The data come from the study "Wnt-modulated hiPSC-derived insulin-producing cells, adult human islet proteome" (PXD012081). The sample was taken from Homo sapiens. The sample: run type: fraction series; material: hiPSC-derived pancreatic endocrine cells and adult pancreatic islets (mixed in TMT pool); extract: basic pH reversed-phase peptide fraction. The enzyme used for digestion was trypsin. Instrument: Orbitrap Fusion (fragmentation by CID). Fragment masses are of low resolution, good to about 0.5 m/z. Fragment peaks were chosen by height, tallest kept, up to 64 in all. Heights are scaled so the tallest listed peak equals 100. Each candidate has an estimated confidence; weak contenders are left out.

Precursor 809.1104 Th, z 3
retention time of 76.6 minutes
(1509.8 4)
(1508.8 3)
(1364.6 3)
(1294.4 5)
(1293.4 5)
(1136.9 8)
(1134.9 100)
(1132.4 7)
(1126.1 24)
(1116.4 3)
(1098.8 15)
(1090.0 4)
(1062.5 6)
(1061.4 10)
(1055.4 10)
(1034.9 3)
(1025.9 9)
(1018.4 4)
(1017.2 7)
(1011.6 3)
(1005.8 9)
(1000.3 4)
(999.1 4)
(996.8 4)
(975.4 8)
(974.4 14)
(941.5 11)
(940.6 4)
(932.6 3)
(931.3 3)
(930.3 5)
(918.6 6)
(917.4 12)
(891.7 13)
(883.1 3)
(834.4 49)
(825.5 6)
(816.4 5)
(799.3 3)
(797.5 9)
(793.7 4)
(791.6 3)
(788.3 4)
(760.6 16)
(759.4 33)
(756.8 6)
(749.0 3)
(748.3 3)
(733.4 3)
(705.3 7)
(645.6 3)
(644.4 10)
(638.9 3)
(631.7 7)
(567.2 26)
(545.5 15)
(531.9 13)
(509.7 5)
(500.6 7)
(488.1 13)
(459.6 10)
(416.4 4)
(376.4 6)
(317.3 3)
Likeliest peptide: [TMT6plex]-SVEVDGNSFEASGPSK[TMT6plex]K[TMT6plex]
Est. probability: 99%
Other candidates: none close
Mods: a TMT 6/10/11-plex tag on the N-terminus, a TMT 6/10/11-plex tag on K16 and a TMT 6/10/11-plex tag on K17; Formula: C97[13C]12H176N23[15N]3O35; Calculated monoisotopic mass: 2424.3105 Da; Error: -0.5 ppm; Share of listed intensity explained: 46%; Cleavages seen: 14 of 16; Protein match: Interleukin enhancer-binding factor 3 (ILF3, Q12906); Location: 435-451; Taxon: Homo sapiens; Observed mass: 2424.309 Da; Residues the ladder does not order: F9-E10, P14-S15
Interpreted peaks:
* 733.4 = y2+
* 917.4 = y4+
* 459.6 = y4++
* 974.4 = y5+
* 488.1 = y5++
* 1061.4 = y6+
* 1132.4 = y7+
* 567.2 = y7++
* 748.3 = y10++
* 834.4 = y12++
* 891.7 = y13++
* 941.5 = y14++
* 1005.8 = y15++
* 1055.4 = y16++
* 759.4 = b5+
* 816.4 = b6+
* 930.3 = b7+
* 1017.2 = b8+
* 1293.4 = b10+
* 1364.6 = b11+
* 1025.9 = b16++
* 788.3 = a6+
* 931.3 = b7+ iso1
* 975.4 = y5+ iso1
* 1018.4 = b8+ iso1
* 1062.5 = y6+ iso1
* 1294.4 = b10+ iso1